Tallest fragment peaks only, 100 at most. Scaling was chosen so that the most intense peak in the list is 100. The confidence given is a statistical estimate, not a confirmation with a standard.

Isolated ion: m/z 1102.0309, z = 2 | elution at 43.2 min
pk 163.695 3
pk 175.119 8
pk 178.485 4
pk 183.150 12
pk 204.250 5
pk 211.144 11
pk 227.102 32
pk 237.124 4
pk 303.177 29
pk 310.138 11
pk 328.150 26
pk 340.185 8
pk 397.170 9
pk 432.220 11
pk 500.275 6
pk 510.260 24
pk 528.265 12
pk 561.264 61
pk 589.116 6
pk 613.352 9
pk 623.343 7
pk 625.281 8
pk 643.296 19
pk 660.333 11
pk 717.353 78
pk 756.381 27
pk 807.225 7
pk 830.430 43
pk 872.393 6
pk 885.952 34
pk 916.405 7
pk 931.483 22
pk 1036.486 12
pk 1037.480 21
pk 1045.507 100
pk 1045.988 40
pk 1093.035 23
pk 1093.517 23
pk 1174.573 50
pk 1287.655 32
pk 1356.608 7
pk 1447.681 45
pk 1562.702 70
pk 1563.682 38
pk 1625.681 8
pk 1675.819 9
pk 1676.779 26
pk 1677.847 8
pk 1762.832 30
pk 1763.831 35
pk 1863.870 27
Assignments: 175.12 -> y1; 303.18 -> y2; 432.22 -> y3; 561.26 -> y4; 660.33 -> y5; 717.35 -> y6; 830.43 -> y7; 931.48 -> y8; 1174.57 -> y10; 1287.66 -> y11; 1447.68 -> y12; 1562.70 -> y13; 1762.83 -> y15; 1863.87 -> y16; 211.14 -> b2; 340.19 -> b3; 528.27 -> b5; 756.38 -> b7; 916.41 -> b8; 643.30 -> y5-NH3; 1036.49 -> y18-H2O 2+; 510.26 -> b5-H2O; 623.34 -> b6-H2O; 1356.61 -> b12-NH3; 183.15 -> a2; 1093.04 -> prec-H2O 2+; 1093.52 -> prec-NH3 2+; 227.10 -> internal PE; 310.14 -> internal PET-H2O; 328.15 -> internal PET; 1763.83 -> y15 M+1
Candidate: IPETSLDC(+57.02)LENTLGVEEQR (confidence 0.99)
Molecular formula: C91H151N25O36S | Theoretical neutral mass: 2202.0474 Da | Error: -0.1 ppm | Organism: Homo sapiens | Observed mass: 2202.047 Da

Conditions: Sample species: Homo sapiens. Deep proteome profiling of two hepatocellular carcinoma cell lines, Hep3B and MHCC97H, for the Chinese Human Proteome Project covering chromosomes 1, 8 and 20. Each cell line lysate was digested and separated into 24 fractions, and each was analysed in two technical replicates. Conditions of this sample: run type: fraction series; strain: MHCC97H; material: cells; health: hepatocellular carcinoma; method: Q Exactive, data-dependent LC-MS/MS; fraction: fraction 1. The fragmentation method was HCD.